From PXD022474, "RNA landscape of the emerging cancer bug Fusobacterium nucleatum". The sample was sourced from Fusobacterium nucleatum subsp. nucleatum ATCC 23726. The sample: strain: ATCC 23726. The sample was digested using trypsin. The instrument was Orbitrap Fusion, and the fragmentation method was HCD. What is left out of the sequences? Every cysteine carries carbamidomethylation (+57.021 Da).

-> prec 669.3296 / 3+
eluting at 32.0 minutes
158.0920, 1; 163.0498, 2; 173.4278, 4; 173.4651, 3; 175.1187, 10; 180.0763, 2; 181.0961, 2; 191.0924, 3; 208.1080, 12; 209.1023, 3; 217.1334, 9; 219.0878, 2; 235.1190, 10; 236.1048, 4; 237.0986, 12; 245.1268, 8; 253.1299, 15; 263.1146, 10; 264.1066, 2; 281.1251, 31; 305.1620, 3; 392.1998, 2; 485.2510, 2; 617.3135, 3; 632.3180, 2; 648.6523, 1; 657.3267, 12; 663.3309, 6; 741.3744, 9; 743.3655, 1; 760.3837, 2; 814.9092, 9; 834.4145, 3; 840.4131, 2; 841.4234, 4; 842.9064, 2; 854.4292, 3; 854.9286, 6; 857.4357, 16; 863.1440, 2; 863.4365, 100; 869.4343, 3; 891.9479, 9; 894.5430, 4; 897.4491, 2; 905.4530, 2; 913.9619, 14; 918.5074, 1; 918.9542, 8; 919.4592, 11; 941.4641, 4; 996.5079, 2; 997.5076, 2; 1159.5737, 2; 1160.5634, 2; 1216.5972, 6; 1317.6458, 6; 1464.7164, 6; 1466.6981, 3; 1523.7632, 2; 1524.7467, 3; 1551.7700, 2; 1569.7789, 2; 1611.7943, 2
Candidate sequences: {"(ac)-HTPFFTGYRPQFYFR": 0.85}
Elemental formula: C99H128N24O22; Calculated mass: 2004.9635 Da; Mass error: +1.7 ppm; Backbone bonds with an ion: 11 of 14; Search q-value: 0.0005; Organism: Fusobacterium nucleatum; Order not fixed by the main ion series: F5-T6, G7-R9
Identified fragments: y1-17 = 158.0920 | y1 = 175.1187 | b1 = 180.0763 | a2 = 253.1299 | b2-18 = 263.1146 | b2 = 281.1251 | y2-17 = 305.1620 | int PFF = 392.1998 | y3 = 485.2510 | y9^2+ = 617.3135 | y4 = 632.3180 | precursor-18^3+ = 663.3309 | y11^2+ = 741.3744 | y5-17 = 743.3655 | y5 = 760.3837 | y12^2+ = 814.9092 | y6-17 = 840.4131 | b13^2+ = 842.9064 | y13-18^2+ = 854.4292 | y13-17^2+ = 854.9286 | y6 = 857.4357 | y13^2+ = 863.4365 | y14-17^2+ = 905.4530 | y14^2+ = 913.9619 | y7-17 = 996.5079 | y7-17 iso1 = 997.5076 | y8-17 = 1159.5737 | y9-17 = 1216.5972 | y10-17 = 1317.6458 | y11-17 = 1464.7164 | y12-17 = 1611.7943